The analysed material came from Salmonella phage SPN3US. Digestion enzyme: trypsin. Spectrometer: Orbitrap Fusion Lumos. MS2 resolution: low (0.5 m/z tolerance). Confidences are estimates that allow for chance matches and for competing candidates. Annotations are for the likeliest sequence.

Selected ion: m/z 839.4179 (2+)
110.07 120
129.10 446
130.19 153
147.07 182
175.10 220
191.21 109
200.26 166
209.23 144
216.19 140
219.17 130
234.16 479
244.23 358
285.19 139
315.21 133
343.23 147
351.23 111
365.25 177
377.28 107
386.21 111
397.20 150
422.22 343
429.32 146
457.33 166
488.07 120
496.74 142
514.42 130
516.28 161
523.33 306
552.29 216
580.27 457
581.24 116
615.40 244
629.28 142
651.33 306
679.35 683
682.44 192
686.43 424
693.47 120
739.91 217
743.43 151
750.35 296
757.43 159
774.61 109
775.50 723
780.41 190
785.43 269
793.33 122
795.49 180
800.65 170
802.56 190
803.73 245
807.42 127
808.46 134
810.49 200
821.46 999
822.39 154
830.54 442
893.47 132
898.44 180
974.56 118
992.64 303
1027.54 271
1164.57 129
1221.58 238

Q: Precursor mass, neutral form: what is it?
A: Computed: 1676.821 Da. Method: (m/z − 1.00728) × 2.

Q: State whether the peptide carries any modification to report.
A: The answer is no.

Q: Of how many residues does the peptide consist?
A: Residue count: 16.

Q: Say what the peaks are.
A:
110.07 → imm(H)
129.10 → y_1-18
147.07 → y_1
200.26 → b_2
216.19 → y_2-18
234.16 → y_2
315.21 → b_3
365.25 → y_3
386.21 → b_4
422.22 → y_4
429.32 → a_5
457.33 → b_5
514.42 → b_6 or y_9^2
523.33 → y_5
651.33 → b_7
682.44 → y_13^2
686.43 → y_6
739.91 → y_14^2
780.41 → b_8
785.43 → y_7
830.54 → precursor-18^2
893.47 → b_9
898.44 → y_8
974.56 → b_10-18
992.64 → b_10
1027.54 → y_9
1164.57 → y_10
1221.58 → y_11

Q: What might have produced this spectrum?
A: AKDAAGHELVYTGMSK
Confidence: near certain, 99%

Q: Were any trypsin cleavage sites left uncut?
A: 1, located after K2.

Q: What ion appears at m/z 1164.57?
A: That's y_10 at m/z 1164.57, in other words the last 10 residues (HELVYTGMSK), charge 1+.

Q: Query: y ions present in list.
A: y1, y2, y3, y4, y5, y6, y7, y8, y9, y10, y11, y13 and y14.